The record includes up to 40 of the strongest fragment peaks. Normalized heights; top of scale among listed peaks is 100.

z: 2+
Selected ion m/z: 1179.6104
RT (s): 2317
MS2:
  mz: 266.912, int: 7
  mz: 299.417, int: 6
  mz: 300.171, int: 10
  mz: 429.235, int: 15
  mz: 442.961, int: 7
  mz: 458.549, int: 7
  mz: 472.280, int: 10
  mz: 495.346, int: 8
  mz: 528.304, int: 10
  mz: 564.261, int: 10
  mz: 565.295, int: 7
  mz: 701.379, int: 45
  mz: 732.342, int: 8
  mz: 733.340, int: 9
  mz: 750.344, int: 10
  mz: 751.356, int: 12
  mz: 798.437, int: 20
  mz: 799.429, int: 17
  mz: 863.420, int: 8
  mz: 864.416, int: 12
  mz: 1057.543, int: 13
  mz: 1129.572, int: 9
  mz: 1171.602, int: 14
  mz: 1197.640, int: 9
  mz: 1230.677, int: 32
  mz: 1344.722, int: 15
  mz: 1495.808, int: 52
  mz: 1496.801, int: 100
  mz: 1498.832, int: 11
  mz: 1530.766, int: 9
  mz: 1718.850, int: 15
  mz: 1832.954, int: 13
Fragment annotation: 300.171 -> b2, 472.280 -> y4, 701.379 -> y6, 732.342 -> b6-H2O, 750.344 -> b6, 798.437 -> y7, 863.420 -> b7, 1344.722 -> b12, 1495.808 -> y14
ID: LWSDTFIPASLLTDPTQPDLK - probable, 90%
Mods: none; Precursor mass error: -3.9 ppm; Share of listed intensity explained: 34%; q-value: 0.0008; Neutral mass: 2357.206 Da; Stretches of unproven order: L1-W2, S3-F6, P8-L12, T13-D14, T16-Q17, P18-K21

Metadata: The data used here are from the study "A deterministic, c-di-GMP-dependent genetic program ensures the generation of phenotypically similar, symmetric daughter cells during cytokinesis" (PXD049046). Organism: Myxococcus xanthus. Sample conditions: material: cells; treatment: biotin 100 µM and cephalexin 35 µg/ml; time: 4 h; medium: 1% CTT liquid medium; extract: streptavidin enrichment of biotinylated proteins, on-bead tryptic digest. Protein cleavage by trypsin. Peptides were fragmented with HCD and the spectra were recorded on Orbitrap Exploris 480.